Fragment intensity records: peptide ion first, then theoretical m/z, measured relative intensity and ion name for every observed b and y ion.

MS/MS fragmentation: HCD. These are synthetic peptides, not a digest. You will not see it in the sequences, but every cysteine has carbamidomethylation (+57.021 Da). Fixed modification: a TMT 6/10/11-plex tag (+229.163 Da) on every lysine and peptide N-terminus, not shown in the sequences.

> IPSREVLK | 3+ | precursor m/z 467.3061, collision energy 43
342.224,13% <b4++>
343.254,100% <b1+>
376.276,78% <y1+>
406.745,10% <b5++>
437.290,3% <y5++>
440.307,3% <b2+>
456.279,6% <b6++>
480.806,1% <y6++>
489.360,66% <y2+>
512.821,5% <b7++>
527.339,12% <b3+>
529.332,48% <y7++>
588.428,21% <y3+>
717.471,13% <y4+>
1057.657,3% <y7+>

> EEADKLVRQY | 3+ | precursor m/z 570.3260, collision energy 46
182.081,12% <y1+>
310.140,4% <y2+>
359.213,37% <b1+>
466.241,9% <y3+>
488.255,39% <b2+>
516.292,80% <b5++>
518.329,8% <y6++>
565.309,10% <y4+>
572.834,31% <b6++>
622.369,12% <b7++>
674.319,100% <b4+>
678.393,11% <y5+>

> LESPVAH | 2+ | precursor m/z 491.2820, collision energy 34
156.077,100% <y1+>
227.114,38% <y2+>
343.254,6% <b1+>
423.235,2% <y4+>
472.297,14% <b2+>
559.329,37% <b3+>
656.382,4% <b4+>
755.450,45% <b5+>
826.487,37% <b6+>

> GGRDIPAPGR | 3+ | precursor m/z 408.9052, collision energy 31
175.119,42% <y1+>
249.145,16% <y5++>
250.661,16% <b3++>
308.174,100% <b4++>
329.193,26% <y3+>
344.213,3% <b2+>
364.716,14% <b5++>
400.230,10% <y4+>
413.243,6% <b6++>
448.761,47% <b7++>
497.283,82% <y5+>
525.798,22% <b9++>
610.367,29% <y6+>
725.394,8% <y7+>

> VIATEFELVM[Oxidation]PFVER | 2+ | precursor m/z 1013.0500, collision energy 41
175.119,39% <y1+>
304.162,5% <y2+>
329.239,100% <b1+>
403.230,5% <y3+>
442.323,49% <b2+>
513.360,33% <b3+>
550.298,2% <y4+>
614.407,16% <b4+>
647.351,23% <y5+>
743.450,31% <b5+>
890.518,13% <b6+>
1019.561,31% <b7+>
1132.645,12% <b8+>
1231.714,3% <b9+>

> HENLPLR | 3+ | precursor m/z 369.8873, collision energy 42
175.119,100% <y1+>
184.118,24% <b1++>
193.132,10% <y3++>
248.639,15% <b2++>
288.203,29% <y2+>
305.661,14% <b3++>
367.229,95% <b1+>
385.256,62% <y3+>
496.272,35% <b2+>
498.340,7% <y4+>
610.315,14% <b3+>

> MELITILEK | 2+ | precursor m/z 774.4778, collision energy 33
361.211,39% <b1+>
376.276,63% <y1+>
490.253,88% <b2+>
505.318,47% <y2+>
603.337,90% <b3+>
618.402,76% <y3+>
716.421,88% <b4+>
731.486,40% <y4+>
817.469,58% <b5+>
832.534,100% <y5+>
930.553,43% <b6+>
945.618,52% <y6+>
1043.637,43% <b7+>
1058.702,45% <y7+>
1172.680,39% <b8+>
1187.745,42% <y8+>

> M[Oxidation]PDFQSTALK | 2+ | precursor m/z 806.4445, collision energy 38
376.276,100% <y1+>
377.206,42% <b1+>
489.360,45% <y2+>
560.397,40% <y3+>
589.285,7% <b3+>
618.345,6% <y9++>
661.445,26% <y4+>
736.354,2% <b4+>
748.477,31% <y5+>
876.535,11% <y6+>
1023.604,24% <y7+>
1138.631,4% <y8+>
1235.683,25% <y9+>

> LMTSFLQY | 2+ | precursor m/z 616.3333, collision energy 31
182.081,8% <y1+>
310.140,5% <y2+>
343.254,4% <b1+>
474.295,5% <b2+>
575.342,7% <b3+>
662.374,44% <b4+>
809.443,100% <b5+>
922.527,36% <b6+>
1050.586,7% <b7+>

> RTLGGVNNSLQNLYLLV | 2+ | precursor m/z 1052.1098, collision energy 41
231.170,10% <y2+>
344.254,6% <y3+>
386.271,6% <b1+>
507.318,4% <y4+>
521.304,27% <b8++>
564.820,58% <b9++>
621.362,27% <b10++>
685.391,63% <b11++>
742.413,100% <b12++>
798.955,14% <b13++>
813.514,6% <b6+>
927.557,8% <b7+>
1041.600,5% <b8+>
1128.632,6% <b9+>
1241.716,10% <b10+>